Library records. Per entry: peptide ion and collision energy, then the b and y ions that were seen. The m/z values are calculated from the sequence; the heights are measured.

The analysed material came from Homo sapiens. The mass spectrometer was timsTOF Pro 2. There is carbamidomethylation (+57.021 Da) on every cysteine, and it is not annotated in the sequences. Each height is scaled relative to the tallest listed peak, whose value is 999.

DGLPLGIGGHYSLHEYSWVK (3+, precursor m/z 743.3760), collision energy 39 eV
m/z 246.181, Int. 217 (y2)
m/z 286.140, Int. 261 (b3)
m/z 383.193, Int. 171 (b4)
m/z 432.261, Int. 264 (y3)
m/z 474.732, Int. 246 (y7^2)
m/z 496.277, Int. 207 (b5)
m/z 519.293, Int. 171 (y4)
m/z 531.274, Int. 171 (y8^2)
m/z 553.298, Int. 254 (b6)
m/z 574.790, Int. 228 (y9^2)
m/z 656.322, Int. 135 (y10^2)
m/z 666.382, Int. 163 (b7)
m/z 682.356, Int. 305 (y5)
m/z 709.365, Int. 228 (b14^2)
m/z 723.404, Int. 310 (b8)
m/z 724.852, Int. 184 (y11^2)
m/z 753.362, Int. 331 (y12^2)
m/z 780.425, Int. 184 (b9)
m/z 781.873, Int. 445 (y13^2)
m/z 811.398, Int. 280 (y6)
m/z 838.415, Int. 360 (y14^2)
m/z 866.926, Int. 587 (y15^2)
m/z 898.934, Int. 215 (b17^2)
m/z 923.468, Int. 714 (y16^2)
m/z 948.457, Int. 80 (y7)
m/z 971.994, Int. 999 (y17^2)
m/z 1028.536, Int. 248 (y18^2)
m/z 1061.542, Int. 173 (y8)
m/z 1148.573, Int. 176 (y9)
m/z 1311.637, Int. 199 (y10)
m/z 1562.739, Int. 106 (y13)

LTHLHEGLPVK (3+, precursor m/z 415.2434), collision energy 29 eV
m/z 343.234, Int. 145 (y3)
m/z 352.198, Int. 999 (b3)
m/z 390.224, Int. 930 (y7^2)
m/z 513.340, Int. 282 (y5)
m/z 602.341, Int. 686 (b5)
m/z 642.382, Int. 69 (y6)
m/z 779.441, Int. 374 (y7)
m/z 788.405, Int. 267 (b7)
m/z 892.525, Int. 610 (y8)
m/z 901.489, Int. 427 (b8)

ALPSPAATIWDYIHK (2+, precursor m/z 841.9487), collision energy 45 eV
m/z 282.181, Int. 614 (b3)
m/z 284.172, Int. 545 (y2)
m/z 369.213, Int. 363 (b4)
m/z 397.256, Int. 374 (y3)
m/z 466.266, Int. 539 (b5)
m/z 537.303, Int. 433 (b6)
m/z 560.319, Int. 379 (y4)
m/z 608.340, Int. 219 (b7)
m/z 675.346, Int. 363 (y5)
m/z 709.388, Int. 262 (b8)
m/z 822.472, Int. 347 (b9)
m/z 861.425, Int. 775 (y6)
m/z 974.509, Int. 272 (y7)
m/z 1075.557, Int. 999 (y8)
m/z 1123.578, Int. 406 (b11)
m/z 1146.594, Int. 369 (y9)
m/z 1217.631, Int. 561 (y10)
m/z 1286.642, Int. 182 (b12)
m/z 1314.684, Int. 406 (y11)
m/z 1401.716, Int. 358 (y12)
m/z 1498.769, Int. 523 (y13)

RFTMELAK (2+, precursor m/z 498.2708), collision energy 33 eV
m/z 218.150, Int. 186 (y2)
m/z 331.234, Int. 340 (y3)
m/z 405.224, Int. 519 (b3)
m/z 536.265, Int. 386 (b4)
m/z 591.317, Int. 87 (y5)
m/z 665.308, Int. 581 (b5)
m/z 692.365, Int. 161 (y6)
m/z 778.392, Int. 999 (b6)
m/z 839.433, Int. 173 (y7)
m/z 849.429, Int. 267 (b7)

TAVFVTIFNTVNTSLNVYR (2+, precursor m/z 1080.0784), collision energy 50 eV
m/z 419.229, Int. 999 (b4)
m/z 437.251, Int. 444 (y3)
m/z 551.294, Int. 509 (y4)
m/z 619.345, Int. 712 (b6)
m/z 751.410, Int. 240 (y6)
m/z 966.500, Int. 833 (y8)
m/z 993.540, Int. 379 (b9)
m/z 1065.569, Int. 389 (y9)
m/z 1280.659, Int. 518 (y11)
m/z 1408.747, Int. 83 (b13)
m/z 1427.728, Int. 527 (y12)

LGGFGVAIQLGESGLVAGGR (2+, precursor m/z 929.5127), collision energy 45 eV
m/z 360.199, Int. 804 (y4)
m/z 375.203, Int. 609 (b4)
m/z 432.224, Int. 396 (b5)
m/z 459.267, Int. 515 (y5)
m/z 531.293, Int. 679 (b6)
m/z 572.352, Int. 609 (y6)
m/z 602.330, Int. 999 (b7)
m/z 629.373, Int. 132 (y7)
m/z 715.414, Int. 698 (b8)
m/z 716.405, Int. 553 (y8)
m/z 843.472, Int. 609 (b9)
m/z 845.448, Int. 402 (y9)
m/z 902.469, Int. 402 (y10)
m/z 956.556, Int. 339 (b10)
m/z 1013.578, Int. 421 (b11)
m/z 1015.553, Int. 220 (y11)
m/z 1143.612, Int. 540 (y12)
m/z 1229.652, Int. 471 (b13)
m/z 1256.696, Int. 371 (y13)
m/z 1327.733, Int. 226 (y14)
m/z 1399.758, Int. 207 (b15)
m/z 1426.801, Int. 295 (y15)
m/z 1483.823, Int. 251 (y16)

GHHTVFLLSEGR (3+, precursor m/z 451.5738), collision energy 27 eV
m/z 340.169, Int. 664 (b6^2)
m/z 396.711, Int. 500 (b7^2)
m/z 433.194, Int. 307 (b4)
m/z 448.215, Int. 505 (y4)
m/z 532.263, Int. 437 (b5)
m/z 561.291, Int. 999 (b10^2)
m/z 561.299, Int. 919 (y5)
m/z 674.383, Int. 375 (y6)
m/z 679.331, Int. 585 (b6)
m/z 792.415, Int. 340 (b7)
m/z 821.452, Int. 613 (y7)

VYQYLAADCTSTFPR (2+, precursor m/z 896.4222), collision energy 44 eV
m/z 263.139, Int. 472 (b2)
m/z 391.198, Int. 299 (b3)
m/z 520.288, Int. 543 (y4)
m/z 554.261, Int. 582 (b4)
m/z 607.320, Int. 999 (y5)
m/z 667.345, Int. 606 (b5)
m/z 708.367, Int. 629 (y6)
m/z 738.382, Int. 370 (b6)
m/z 809.419, Int. 559 (b7)
m/z 868.398, Int. 889 (y7)
m/z 983.425, Int. 944 (y8)
m/z 1054.462, Int. 551 (y9)
m/z 1125.499, Int. 669 (y10)
m/z 1238.583, Int. 574 (y11)